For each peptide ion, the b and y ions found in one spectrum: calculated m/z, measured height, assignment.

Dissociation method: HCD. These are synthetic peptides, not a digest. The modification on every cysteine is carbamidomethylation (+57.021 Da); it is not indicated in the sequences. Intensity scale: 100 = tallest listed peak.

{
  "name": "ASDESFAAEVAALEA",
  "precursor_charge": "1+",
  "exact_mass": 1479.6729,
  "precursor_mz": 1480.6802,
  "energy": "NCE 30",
  "peaks": [[637.25,73,"b6"],[708.28,77,"b7"],[779.32,92,"b8"],[908.36,100,"b9"],[1007.43,57,"b10"],[1078.47,88,"b11"],[1149.51,48,"b12"]]
}

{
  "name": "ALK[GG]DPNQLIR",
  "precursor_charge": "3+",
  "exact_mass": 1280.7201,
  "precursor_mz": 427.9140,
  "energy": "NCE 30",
  "peaks": [[175.12,56,"y1"],[185.13,28,"b2"],[201.15,2,"y3++"],[271.65,3,"b4++"],[288.20,86,"y2"],[320.18,3,"b5++"],[370.72,26,"y6++"],[401.29,89,"y3"],[427.27,31,"b3"],[529.35,75,"y4"],[542.29,23,"b4"],[549.31,17,"y8++"],[643.39,28,"y5"],[740.44,100,"y6"],[753.39,11,"b6"],[855.47,25,"y7"]]
}

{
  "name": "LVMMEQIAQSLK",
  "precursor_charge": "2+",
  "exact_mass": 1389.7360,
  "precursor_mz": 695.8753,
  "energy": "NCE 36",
  "peaks": [[147.11,14,"y1"],[213.16,100,"b2"],[260.20,10,"y2"],[344.20,20,"b3"],[347.23,32,"y3"],[475.29,27,"y4"],[546.32,68,"y5"],[604.28,2,"b5"],[659.41,32,"y6"],[732.34,2,"b6"],[787.47,26,"y7"],[916.51,49,"y8"],[1047.55,36,"y9"],[1178.59,39,"y10"],[1277.66,3,"y11"]]
}

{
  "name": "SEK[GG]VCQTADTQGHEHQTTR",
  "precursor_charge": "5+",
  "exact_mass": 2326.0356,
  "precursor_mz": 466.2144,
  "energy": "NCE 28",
  "peaks": [[217.08,27,"b2"],[230.11,5,"b3++"],[276.17,7,"y2"],[279.65,5,"b4++"],[359.66,4,"b5++"],[377.21,10,"y3"],[398.86,9,"y10+++"],[423.69,4,"b6++"],[437.20,17,"y11+++"],[454.72,9,"y7++"],[459.22,30,"b3"],[460.88,26,"y12+++"],[483.23,50,"y8++"],[494.56,25,"y13+++"],[505.27,13,"y4"],[509.73,5,"b8++"],[547.26,13,"y9++"],[558.29,19,"b4"],[590.59,10,"y15+++"],[597.78,55,"y10++"],[642.33,14,"y5"],[655.30,100,"y11++"],[681.80,6,"b11++"],[690.82,45,"y12++"],[718.32,8,"b5"],[741.34,23,"y13++"],[771.37,9,"y6"],[908.43,4,"y7"]]
}